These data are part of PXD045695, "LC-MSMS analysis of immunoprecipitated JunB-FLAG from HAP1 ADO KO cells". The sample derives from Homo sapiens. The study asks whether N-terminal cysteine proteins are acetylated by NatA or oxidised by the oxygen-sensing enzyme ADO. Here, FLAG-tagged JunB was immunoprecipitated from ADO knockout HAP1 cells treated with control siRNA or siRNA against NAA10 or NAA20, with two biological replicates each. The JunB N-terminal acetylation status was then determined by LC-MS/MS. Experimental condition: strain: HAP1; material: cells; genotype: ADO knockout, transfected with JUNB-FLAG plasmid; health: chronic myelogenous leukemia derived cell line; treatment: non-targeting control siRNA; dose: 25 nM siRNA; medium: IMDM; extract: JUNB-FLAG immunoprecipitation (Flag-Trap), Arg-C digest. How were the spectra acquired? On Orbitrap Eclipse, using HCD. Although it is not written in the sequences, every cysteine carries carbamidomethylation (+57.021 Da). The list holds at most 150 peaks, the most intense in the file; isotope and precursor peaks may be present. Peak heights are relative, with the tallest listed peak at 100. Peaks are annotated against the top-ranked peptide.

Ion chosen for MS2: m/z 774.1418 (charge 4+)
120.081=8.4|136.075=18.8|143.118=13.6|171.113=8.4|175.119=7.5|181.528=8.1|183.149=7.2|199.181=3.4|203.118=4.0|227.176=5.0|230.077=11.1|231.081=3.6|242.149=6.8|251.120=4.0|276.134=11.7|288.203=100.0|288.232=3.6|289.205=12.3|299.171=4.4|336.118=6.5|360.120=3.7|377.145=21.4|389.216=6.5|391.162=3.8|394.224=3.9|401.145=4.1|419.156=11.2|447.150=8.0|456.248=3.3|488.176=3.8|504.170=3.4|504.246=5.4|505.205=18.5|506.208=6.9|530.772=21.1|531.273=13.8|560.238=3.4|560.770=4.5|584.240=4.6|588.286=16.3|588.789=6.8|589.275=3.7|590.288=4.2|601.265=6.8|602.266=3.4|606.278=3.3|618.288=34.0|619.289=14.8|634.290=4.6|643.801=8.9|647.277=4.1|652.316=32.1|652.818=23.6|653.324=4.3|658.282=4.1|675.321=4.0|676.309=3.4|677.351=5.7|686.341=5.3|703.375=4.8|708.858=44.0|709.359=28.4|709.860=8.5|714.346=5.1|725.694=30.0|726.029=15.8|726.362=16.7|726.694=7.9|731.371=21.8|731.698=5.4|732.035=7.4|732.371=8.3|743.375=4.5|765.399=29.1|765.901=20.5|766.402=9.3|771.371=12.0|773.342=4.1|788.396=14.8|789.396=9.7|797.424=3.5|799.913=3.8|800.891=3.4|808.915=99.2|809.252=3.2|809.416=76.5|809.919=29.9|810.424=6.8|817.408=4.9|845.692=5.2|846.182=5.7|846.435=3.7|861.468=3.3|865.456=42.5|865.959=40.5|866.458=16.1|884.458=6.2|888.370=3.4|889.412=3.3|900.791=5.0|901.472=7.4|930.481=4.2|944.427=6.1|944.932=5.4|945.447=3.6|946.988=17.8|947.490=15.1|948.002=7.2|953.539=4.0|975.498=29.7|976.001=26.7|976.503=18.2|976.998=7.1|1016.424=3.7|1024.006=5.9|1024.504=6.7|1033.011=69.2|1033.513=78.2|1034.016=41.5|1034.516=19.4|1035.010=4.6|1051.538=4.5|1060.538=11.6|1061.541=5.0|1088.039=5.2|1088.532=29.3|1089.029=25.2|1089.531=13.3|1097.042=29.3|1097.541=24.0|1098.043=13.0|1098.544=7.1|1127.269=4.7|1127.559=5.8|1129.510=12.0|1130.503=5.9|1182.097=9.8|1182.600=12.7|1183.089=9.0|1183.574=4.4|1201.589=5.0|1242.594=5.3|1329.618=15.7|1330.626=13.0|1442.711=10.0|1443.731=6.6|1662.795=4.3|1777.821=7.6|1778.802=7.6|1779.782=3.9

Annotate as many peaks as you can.
y1 (175.119); y2 (288.203); y6 2+ (394.224); y9 (1060.538); y9 2+ (530.772); y10 2+ (588.286); y11 2+ (652.316); y12 2+ (708.858); y13 2+ (765.399); y14 2+ (808.915); y15 2+ (865.456); y16 2+ (946.988); y17 2+ (975.498); y18 2+ (1033.011); y19 2+ (1097.042); y21 2+ (1182.097); b2 (230.077); b3 (377.145); b4 (505.205); b5 (618.288); b6 (731.371); b7 (788.396); b8 (901.472); b11 (1201.589); y11-NH3 2+ (643.801); y14-H2O 2+ (799.913); y18-H2O 2+ (1024.006); y19-H2O 2+ (1088.039); y19-NH3 2+ (1088.532); b3-NH3 (360.120); b4-NH3 (488.176); b5-NH3 (601.265); b6-NH3 (714.346); b7-NH3 (771.371); b8-NH3 (884.458); b11-H2O (1183.574); a6 (703.375); int IG-CO (143.118); int IG (171.113); int LI-CO (199.181); int LI (227.176); int QL (242.149); int FQ (276.134); int GIQ (299.171); int DGY (336.118); int FQL (389.216); int DFQ (391.162); int DFQL (504.246); Imm-F (120.081); Imm-Y (136.075); b2 iso1 (231.081); y2 iso1 (289.205); b4 iso1 (506.208); y9 2+ iso1 (531.273); y10 2+ iso1 (588.789); b5-NH3 iso1 (602.266); b5 iso1 (619.289); y11 2+ iso1 (652.818); y11 2+ iso2 (653.324); y12 2+ iso1 (709.359); y12 2+ iso2 (709.860); b6 iso1 (732.371); y13 2+ iso1 (765.901); y13 2+ iso2 (766.402); b7 iso1 (789.396); y14 2+ iso1 (809.416); y14 2+ iso2 (809.919); y14 2+ iso3 (810.424); y15 2+ iso1 (865.959); y15 2+ iso2 (866.458); y16 2+ iso1 (947.490); y17 2+ iso1 (976.001); y17 2+ iso2 (976.503); y17 2+ iso3 (976.998); y18-H2O 2+ iso1 (1024.504); y18 2+ iso1 (1033.513); y18 2+ iso2 (1034.016); y18 2+ iso3 (1034.516); y9 iso1 (1061.541); y19-NH3 2+ iso1 (1089.029); y19-NH3 2+ iso2 (1089.531); y19 2+ iso1 (1097.541); y19 2+ iso2 (1098.043); y19 2+ iso3 (1098.544); y21 2+ iso1 (1182.600)

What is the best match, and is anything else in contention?
NDFQLIGIQDGYLSLLQDSGEVREDLR (99%)

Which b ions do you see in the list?
b2, b3, b4, b5, b6, b7, b8 and b11.

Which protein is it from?
Eukaryotic translation initiation factor 5A-1 (EIF5A, P63241), residues 87 to 113.